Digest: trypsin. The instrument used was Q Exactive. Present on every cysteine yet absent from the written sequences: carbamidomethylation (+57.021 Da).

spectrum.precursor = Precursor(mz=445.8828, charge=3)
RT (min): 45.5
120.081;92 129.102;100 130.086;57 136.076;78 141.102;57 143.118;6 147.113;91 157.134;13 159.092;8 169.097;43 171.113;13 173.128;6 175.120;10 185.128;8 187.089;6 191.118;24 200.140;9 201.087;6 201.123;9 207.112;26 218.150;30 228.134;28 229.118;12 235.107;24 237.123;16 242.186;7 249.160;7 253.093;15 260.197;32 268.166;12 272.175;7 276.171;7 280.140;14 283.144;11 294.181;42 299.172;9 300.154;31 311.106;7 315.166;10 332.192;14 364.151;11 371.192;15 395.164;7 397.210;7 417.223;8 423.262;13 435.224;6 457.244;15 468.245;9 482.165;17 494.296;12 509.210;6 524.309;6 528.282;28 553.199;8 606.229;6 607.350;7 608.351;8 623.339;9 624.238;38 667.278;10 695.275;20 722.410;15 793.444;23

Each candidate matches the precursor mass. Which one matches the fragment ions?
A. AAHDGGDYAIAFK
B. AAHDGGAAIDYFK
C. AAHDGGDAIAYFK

Option C. The matched b and y ions number 6 for A, 6 for B and 9 for C.

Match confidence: 0.99
Ions assigned: 120.08 [immonium F] | 129.10 [y1-H2O] | 130.09 [y1-NH3] | 136.08 [immonium Y] | 147.11 [y1] | 276.17 [y2-H2O] | 280.14 [b3] | 294.18 [y2] | 300.15 [int. DAI] | 371.19 [int. DAIA] | 395.16 [b4] | 457.24 [y3] | 509.21 [b6] | 528.28 [y4] | 606.23 [b7-H2O] | 624.24 [b7] | 667.28 [a8] | 695.28 [b8]